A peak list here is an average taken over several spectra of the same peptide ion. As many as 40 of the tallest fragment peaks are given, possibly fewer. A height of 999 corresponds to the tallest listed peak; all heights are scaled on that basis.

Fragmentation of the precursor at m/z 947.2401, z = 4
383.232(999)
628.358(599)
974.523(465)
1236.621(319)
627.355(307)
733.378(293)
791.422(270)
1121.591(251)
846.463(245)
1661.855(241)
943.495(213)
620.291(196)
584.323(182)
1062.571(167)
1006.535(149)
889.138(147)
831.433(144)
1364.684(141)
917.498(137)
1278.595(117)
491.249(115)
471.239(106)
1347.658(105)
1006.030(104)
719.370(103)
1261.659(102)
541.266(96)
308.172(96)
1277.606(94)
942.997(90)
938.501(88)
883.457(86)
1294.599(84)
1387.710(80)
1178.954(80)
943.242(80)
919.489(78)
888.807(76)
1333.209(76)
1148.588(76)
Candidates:
1. LHGYLPSRQPN[+0.9840]FTEKLELPSLQDFGALLEEQSK, 0.90
Chemical formula: C171H265N43O54 | Monoisotopic mass: 3784.9312 Da | Explained intensity: 54% | Cleavages seen: 15 of 32 | From protein: Pyruvate dehydrogenase E1 component (aceE, P0AFG8) | Position in protein: 459-491 | Taxon: Escherichia coli
Peaks accounted for: 308.172 -> b3, 471.239 -> b4, 491.249 -> y4, 541.266 -> internal PSLQD, 584.323 -> b5, 620.291 -> y5, 733.378 -> y6, 831.433 -> y15²⁺, 846.463 -> y7, 889.138 -> b23³⁺, 917.498 -> y8, 942.997 -> parent-NH3⁴⁺, 943.242 -> parent-NH3⁴⁺ isotope, 943.495 -> y17-H2O²⁺, 974.523 -> y9, 1006.535 -> b17²⁺, 1121.591 -> y10, 1236.621 -> y11, 1261.659 -> y22²⁺, 1333.209 -> b23²⁺, 1347.658 -> y12-NH3, 1364.684 -> y12, 1661.855 -> y15

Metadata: The origin of the sample is Escherichia coli. Fragment ions were generated by HCD.